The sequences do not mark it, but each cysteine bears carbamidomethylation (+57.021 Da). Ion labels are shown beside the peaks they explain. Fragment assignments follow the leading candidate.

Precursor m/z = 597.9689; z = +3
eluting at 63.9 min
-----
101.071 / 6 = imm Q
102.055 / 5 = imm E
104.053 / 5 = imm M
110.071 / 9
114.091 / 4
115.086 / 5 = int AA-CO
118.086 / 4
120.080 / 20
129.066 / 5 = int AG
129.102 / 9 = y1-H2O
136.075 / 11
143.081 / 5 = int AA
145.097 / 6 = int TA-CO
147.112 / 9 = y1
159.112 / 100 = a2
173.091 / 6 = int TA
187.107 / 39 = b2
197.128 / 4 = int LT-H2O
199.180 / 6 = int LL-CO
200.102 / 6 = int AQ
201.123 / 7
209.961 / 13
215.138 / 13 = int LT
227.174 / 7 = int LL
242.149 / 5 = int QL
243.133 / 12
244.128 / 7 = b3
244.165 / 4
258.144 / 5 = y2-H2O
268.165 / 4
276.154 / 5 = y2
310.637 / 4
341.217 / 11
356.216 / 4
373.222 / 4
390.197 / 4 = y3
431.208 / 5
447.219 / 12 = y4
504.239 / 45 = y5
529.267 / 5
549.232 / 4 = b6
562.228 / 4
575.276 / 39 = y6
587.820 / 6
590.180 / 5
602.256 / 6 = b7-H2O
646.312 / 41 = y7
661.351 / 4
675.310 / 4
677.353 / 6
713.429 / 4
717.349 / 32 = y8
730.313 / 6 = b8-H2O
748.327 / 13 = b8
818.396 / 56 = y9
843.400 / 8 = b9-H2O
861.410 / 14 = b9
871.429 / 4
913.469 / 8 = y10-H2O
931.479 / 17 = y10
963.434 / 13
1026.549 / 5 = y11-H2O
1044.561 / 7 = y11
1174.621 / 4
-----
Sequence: SVGSSMAQLLTAAAGGNEK, 0.99
Modified residues: none
Elemental formula: C73H126N22O28S
Protein: Talin-2-like (LOC116304195, A0A6P8IU60)
Position in protein: 1118-1136
Order taken from the database: S1-V2, S4-M6, A7-Q8

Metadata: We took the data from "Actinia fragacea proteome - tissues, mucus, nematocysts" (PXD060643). In terms of species, the sample is from Actinia fragacea. The sample: extract: SDT buffer protein extract, trypsin digest. Proteins were subjected to digestion with trypsin. Instrument | Q Exactive HF.